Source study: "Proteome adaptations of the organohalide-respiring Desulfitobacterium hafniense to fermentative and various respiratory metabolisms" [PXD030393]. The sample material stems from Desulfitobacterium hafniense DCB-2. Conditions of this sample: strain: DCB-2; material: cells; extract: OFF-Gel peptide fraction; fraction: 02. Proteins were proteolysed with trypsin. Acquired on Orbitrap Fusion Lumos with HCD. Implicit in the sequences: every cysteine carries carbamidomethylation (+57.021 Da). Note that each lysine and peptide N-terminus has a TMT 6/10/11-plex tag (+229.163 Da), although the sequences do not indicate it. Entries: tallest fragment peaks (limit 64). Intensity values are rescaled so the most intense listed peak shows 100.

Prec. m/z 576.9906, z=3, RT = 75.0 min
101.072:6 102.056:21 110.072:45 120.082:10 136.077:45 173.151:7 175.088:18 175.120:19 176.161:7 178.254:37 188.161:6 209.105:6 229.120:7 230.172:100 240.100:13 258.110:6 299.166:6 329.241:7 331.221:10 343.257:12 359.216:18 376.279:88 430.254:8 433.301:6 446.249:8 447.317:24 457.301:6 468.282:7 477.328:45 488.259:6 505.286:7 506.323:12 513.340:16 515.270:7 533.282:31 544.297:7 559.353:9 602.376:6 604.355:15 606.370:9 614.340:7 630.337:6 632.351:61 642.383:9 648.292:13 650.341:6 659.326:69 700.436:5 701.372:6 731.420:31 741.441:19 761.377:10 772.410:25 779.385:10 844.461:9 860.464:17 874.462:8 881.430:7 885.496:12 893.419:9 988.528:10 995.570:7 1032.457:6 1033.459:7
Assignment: ESSVVEQYTTK (99%)
Modified residues: only the fixed ones | Monoisotopic mass: 1727.9347 Da | Precursor mass error: +8.8 ppm | Protein match: Putative restriction endonuclease domain-containing protein (Dhaf_4198, B8FTW3) | Position in protein: 7-17 | Species: Desulfitobacterium hafniense
Fragment matches: 101.072 (imm(Q)); 102.056 (imm(E)); 136.077 (imm(Y)); 230.172 (whole tag); 331.221 (a1); 359.216 (b1); 376.279 (y1); 446.249 (b2); 477.328 (y2); 505.286 (a3); 515.270 (b3-H2O); 533.282 (b3); 604.355 (a4); 614.340 (b4-H2O); 632.351 (b4); 731.420 (b5); 741.441 (y4); 860.464 (b6); 988.528 (b7)
Probable second peptide in the scan: EECILLHETK (3+), giving 488.259 (b2); 606.370 (y3); 648.292 (b3); 761.377 (b4); 874.462 (b5)